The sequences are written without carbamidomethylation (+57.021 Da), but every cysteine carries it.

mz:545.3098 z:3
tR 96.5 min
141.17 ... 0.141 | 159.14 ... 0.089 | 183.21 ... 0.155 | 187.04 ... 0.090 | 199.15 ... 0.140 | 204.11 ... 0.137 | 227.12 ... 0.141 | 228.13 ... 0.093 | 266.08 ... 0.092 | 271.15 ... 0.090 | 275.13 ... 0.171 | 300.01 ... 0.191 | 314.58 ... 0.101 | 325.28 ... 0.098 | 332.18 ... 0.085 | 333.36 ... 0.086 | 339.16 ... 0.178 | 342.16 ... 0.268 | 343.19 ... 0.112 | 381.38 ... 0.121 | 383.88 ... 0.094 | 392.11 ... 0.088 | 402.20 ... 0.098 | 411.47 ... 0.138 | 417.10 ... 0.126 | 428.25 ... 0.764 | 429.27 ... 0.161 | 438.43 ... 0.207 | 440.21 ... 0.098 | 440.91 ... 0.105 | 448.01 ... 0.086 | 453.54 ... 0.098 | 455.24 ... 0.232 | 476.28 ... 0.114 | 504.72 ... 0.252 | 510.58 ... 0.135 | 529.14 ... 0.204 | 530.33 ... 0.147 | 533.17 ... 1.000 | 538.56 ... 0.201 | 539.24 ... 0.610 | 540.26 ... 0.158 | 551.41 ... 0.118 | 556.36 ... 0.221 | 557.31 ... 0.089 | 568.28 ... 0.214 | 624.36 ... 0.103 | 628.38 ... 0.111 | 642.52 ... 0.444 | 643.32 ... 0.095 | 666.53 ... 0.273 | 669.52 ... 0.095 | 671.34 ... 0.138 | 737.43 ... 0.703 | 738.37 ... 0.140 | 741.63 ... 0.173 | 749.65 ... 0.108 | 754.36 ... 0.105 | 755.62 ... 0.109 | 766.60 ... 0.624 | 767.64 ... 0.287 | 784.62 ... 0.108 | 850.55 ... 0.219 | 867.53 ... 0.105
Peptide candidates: unassigned

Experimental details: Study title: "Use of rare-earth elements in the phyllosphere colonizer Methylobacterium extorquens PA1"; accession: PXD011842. Source organism: Methylorubrum extorquens PA1. Recorded for this sample: strain: PA1; material: bacterial cells; setting: in planta (Arabidopsis thaliana phyllosphere). The protease used was trypsin. The mass spectrometer used was Orbitrap Fusion, with HCD as the fragmentation method. Fragment masses are of low resolution, good to about 0.5 m/z.